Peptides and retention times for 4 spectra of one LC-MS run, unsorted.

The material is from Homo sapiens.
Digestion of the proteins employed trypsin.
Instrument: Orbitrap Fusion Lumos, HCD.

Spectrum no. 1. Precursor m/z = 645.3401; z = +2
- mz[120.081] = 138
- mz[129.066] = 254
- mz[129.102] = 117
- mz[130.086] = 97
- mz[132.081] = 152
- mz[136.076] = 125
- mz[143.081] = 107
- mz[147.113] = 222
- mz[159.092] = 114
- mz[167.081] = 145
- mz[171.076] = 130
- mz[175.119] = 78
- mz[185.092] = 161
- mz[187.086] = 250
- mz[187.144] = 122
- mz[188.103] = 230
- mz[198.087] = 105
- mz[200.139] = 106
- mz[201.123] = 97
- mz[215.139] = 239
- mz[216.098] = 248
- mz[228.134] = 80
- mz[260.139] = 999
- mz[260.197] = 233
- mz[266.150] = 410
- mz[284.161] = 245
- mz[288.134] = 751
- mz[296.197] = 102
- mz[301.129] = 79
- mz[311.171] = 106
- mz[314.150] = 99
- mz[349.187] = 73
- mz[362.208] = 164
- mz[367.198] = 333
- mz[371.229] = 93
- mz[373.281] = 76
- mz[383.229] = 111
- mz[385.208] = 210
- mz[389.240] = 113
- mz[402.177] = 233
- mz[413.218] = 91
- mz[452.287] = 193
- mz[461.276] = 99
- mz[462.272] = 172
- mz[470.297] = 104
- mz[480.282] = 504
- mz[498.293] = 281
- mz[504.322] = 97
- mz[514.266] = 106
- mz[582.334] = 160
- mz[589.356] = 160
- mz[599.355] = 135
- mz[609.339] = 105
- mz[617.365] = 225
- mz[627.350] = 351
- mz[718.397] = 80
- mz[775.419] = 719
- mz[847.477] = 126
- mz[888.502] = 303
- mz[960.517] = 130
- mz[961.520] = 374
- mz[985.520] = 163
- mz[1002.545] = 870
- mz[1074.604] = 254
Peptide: TWNLGETVELK
Posterior probability: 99%
Fragment annotation:
y1-H2O 129.102
y1-NH3 130.086
y1 147.113
W immonium 159.092
a2 260.139
y2 260.197
b2 288.134
y3-H2O 371.229
y3 389.240
b3 402.177
y4-H2O 470.297
y5 589.356
y6 718.397
y7 775.419
y8 888.502
y9-NH3 985.520
y9 1002.545
RT: 44.6 min

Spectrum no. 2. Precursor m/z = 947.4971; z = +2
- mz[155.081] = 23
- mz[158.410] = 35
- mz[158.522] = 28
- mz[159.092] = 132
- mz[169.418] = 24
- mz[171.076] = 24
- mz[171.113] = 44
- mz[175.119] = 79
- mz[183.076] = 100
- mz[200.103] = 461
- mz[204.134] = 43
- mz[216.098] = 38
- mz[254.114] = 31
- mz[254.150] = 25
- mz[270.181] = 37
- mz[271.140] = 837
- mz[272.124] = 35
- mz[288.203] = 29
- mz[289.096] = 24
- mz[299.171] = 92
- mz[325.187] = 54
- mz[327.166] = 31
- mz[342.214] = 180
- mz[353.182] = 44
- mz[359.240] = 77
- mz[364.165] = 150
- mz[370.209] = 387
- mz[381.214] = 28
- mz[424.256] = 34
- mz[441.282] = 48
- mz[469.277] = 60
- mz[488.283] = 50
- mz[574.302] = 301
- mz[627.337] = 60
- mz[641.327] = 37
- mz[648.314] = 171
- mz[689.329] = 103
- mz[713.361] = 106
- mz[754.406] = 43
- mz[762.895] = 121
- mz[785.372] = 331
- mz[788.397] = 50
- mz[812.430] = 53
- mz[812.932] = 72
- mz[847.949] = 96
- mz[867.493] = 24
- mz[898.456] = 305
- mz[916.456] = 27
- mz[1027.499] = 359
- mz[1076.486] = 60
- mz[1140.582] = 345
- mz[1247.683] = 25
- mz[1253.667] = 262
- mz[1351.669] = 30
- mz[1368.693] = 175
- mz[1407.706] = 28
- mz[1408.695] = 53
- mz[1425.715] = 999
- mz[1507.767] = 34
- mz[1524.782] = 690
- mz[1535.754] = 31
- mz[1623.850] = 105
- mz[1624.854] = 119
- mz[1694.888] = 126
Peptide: AQAVVGDLLELHC[Carbamidomethyl]EALR
Posterior probability: 99%
Fragment annotation:
int AV 171.113
y1 175.119
b2-NH3 183.076
b2 200.103
b3-NH3 254.114
int AVV 270.181
b3 271.140
int VGD 272.124
y2 288.203
int QAV 299.171
y3-NH3 342.214
b4-NH3 353.182
y3 359.240
b4 370.209
a5 441.282
b5 469.277
y4 488.283
y10++ 627.337
b7 641.327
y5 648.314
y12++ 713.361
b8 754.406
y13++ 762.895
y6 785.372
y14++ 812.430
y14++ isotope 812.932
y15++ 847.949
b9 867.493
y7 898.456
y8 1027.499
y9 1140.582
y10 1253.667
y11-NH3 1351.669
y11 1368.693
y12-H2O 1407.706
y12-NH3 1408.695
y12 1425.715
y13-NH3 1507.767
y13 1524.782
b14 1535.754
y14 1623.850
y14 isotope 1624.854
y15 1694.888
RT: 47.9 min

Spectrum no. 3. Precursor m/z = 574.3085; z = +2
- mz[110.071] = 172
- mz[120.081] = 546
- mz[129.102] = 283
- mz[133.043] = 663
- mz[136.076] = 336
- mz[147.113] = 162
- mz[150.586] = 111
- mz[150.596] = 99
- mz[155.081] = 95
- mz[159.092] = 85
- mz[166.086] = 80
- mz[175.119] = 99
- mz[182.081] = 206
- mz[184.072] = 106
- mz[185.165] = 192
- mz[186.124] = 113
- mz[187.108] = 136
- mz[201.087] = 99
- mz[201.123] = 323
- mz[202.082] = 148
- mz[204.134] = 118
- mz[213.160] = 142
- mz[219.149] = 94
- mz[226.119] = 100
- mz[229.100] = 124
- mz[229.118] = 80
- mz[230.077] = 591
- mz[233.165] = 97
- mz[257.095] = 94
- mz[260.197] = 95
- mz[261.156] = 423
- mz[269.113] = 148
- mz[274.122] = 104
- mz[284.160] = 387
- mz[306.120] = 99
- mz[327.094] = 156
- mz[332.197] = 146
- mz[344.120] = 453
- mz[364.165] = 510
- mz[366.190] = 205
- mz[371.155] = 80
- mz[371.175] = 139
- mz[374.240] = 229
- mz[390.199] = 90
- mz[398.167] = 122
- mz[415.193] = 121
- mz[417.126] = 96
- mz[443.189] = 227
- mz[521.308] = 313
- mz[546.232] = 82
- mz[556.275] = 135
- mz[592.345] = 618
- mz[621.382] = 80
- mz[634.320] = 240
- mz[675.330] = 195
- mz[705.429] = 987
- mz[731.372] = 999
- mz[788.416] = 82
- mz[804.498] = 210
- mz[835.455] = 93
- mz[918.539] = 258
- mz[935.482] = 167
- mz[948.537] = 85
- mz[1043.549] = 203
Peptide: NDNVLAFLNK
Posterior probability: 99%
Fragment annotation:
F immonium 120.081
y1-H2O 129.102
y1 147.113
a2 202.082
b2 230.077
y2 261.156
b3-NH3 327.094
int LAF 332.197
b3 344.120
y3 374.240
a4 415.193
b4 443.189
y4 521.308
b5 556.275
y5 592.345
y6 705.429
y7 804.498
y8 918.539
RT: 48.2 min

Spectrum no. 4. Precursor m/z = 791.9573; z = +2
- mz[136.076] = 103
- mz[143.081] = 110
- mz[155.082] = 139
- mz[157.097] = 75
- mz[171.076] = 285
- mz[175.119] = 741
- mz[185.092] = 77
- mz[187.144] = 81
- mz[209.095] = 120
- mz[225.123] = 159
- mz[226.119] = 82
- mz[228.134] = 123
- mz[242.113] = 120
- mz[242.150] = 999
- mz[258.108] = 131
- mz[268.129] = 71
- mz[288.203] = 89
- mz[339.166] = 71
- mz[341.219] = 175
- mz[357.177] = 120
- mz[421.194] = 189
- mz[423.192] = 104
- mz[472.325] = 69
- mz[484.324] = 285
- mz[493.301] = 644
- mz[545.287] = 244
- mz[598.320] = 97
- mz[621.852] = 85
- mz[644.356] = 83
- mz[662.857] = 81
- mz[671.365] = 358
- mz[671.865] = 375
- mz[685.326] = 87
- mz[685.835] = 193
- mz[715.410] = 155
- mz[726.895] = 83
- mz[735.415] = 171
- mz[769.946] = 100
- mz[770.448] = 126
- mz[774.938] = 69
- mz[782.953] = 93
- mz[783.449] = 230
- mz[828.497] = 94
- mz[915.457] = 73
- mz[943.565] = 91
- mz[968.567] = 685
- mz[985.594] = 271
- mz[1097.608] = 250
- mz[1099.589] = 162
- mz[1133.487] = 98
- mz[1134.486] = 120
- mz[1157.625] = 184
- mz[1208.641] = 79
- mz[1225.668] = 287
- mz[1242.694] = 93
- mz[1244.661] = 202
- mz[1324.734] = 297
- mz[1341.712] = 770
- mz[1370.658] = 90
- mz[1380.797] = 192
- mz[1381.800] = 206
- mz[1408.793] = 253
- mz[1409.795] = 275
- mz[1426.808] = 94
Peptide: IQVQEPFTRPVLR
Posterior probability: 99%
Fragment annotation:
y1 175.119
b2-NH3 225.123
int QV 228.134
b2 242.150
int QE 258.108
y2 288.203
int VQE-H2O 339.166
b3 341.219
int VQE 357.177
y4 484.324
y8++ 493.301
b5 598.320
y10++ 621.852
y12-NH3++ 726.895
y12++ 735.415
prec-H2O++ 782.953
prec-NH3++ 783.449
y8-NH3 968.567
y8 985.594
y9-NH3 1097.608
b9 1099.589
y10-NH3 1225.668
y10 1242.694
y11-NH3 1324.734
a12 1380.797
a12 isotope 1381.800
b12 1408.793
b12 isotope 1409.795
RT: 38.4 min